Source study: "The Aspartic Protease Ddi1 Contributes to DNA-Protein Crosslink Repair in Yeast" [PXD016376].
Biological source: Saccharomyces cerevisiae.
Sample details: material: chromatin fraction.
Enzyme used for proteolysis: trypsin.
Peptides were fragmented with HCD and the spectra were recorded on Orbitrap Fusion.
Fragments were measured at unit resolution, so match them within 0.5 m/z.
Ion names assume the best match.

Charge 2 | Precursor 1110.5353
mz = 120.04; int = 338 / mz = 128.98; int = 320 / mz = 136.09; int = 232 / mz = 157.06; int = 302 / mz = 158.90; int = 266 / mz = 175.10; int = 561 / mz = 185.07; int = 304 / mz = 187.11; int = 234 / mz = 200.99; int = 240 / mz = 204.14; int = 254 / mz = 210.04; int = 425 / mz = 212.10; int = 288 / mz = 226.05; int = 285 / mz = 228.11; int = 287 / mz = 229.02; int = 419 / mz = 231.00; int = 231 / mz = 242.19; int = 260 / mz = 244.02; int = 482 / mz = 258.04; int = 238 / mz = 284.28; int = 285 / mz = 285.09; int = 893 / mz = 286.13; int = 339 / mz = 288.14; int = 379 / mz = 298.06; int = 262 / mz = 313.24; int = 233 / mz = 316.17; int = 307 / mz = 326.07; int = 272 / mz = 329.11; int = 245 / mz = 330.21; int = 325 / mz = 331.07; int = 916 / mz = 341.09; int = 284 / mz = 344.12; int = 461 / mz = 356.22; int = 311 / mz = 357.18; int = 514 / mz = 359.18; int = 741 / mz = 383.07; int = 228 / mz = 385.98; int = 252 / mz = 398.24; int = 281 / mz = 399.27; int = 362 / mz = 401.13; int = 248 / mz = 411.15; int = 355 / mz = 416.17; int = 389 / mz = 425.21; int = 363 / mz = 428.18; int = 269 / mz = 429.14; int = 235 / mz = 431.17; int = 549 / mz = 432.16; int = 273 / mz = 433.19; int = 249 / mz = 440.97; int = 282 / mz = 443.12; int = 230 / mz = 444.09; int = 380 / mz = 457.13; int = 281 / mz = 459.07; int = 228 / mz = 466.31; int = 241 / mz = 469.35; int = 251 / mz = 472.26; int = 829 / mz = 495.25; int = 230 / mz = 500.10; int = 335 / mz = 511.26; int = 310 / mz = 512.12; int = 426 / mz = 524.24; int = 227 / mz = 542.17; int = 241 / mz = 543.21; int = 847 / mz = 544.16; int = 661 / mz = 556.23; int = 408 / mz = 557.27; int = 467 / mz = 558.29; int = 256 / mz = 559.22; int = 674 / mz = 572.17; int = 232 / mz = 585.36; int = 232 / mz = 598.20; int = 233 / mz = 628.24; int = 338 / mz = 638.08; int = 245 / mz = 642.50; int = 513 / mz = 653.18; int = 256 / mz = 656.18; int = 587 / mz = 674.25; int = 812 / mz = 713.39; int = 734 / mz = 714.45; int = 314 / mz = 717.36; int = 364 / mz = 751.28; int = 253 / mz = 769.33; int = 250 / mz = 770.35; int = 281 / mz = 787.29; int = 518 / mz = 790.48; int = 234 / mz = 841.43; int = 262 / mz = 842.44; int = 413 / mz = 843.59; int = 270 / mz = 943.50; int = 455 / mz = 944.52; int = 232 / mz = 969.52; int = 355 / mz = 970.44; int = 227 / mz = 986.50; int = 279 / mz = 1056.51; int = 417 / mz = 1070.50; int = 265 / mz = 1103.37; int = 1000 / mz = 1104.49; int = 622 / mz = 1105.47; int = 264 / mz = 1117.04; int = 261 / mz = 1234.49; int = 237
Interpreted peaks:
y1-18: 157.06
y1: 175.10
b2: 231.00
y2: 288.14
a3: 316.17
b3-18: 326.07
b3: 344.12
y3: 359.18
b4: 431.17
y4: 472.26
b6: 559.22
y5: 585.36
y6: 642.50
b7-18: 656.18
b7: 674.25
y7: 713.39
y7 iso1: 714.45
y13^2: 717.36
b8-18: 769.33
b8: 787.29
y8: 842.44
y8 iso1: 843.59
y9: 943.50
y9 iso1: 944.52
b10: 986.50
y11: 1234.49
Potential peptides: {"DDLSGADIQAMC[Carbamidomethyl]TEAGLLALR": "high"}
Modifications: carbamidomethylation on C12
Theoretical neutral mass: 2219.0562 Da
Error: -0.1 ppm
Matched intensity: 32%
Protein match: 26S proteasome regulatory subunit 4 homolog (RPT2, P40327)
Taxon: Saccharomyces cerevisiae
Residues the ladder does not order: G5-A6, Q9-A10, M11-C12